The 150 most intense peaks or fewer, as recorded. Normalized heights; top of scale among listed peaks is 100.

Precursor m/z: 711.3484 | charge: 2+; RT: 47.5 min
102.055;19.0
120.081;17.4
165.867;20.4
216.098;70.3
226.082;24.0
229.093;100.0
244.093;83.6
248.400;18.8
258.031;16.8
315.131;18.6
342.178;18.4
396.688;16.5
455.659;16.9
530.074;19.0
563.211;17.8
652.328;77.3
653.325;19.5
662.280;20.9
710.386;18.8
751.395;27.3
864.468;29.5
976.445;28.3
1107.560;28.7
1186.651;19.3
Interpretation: NEADQLVFQTEK
Probability: 90%
Formula: C61H96N16O23
Error: -0.8 ppm
Intensity explained: 56%
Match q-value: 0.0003
Species: Bacillus amyloliquefaciens
Precursor neutral mass: 1420.682 Da
Order taken from the database: N1-E2, D4-Q5, F8-K12
Fragment matches:
b(2)+	244.093
y(5)+	652.328
a(2)+	216.098
y(7)+	864.468
y(9)+	1107.560
y(6)+	751.395
b(2)-H2O+	226.082
y(5)+ isotope	653.325
imm E	102.055
b(3)+	315.131
imm F	120.081

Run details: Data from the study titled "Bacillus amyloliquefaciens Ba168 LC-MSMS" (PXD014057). The biological material was derived from Bacillus amyloliquefaciens. Protease: trypsin. Mass spectrometer: Q Exactive.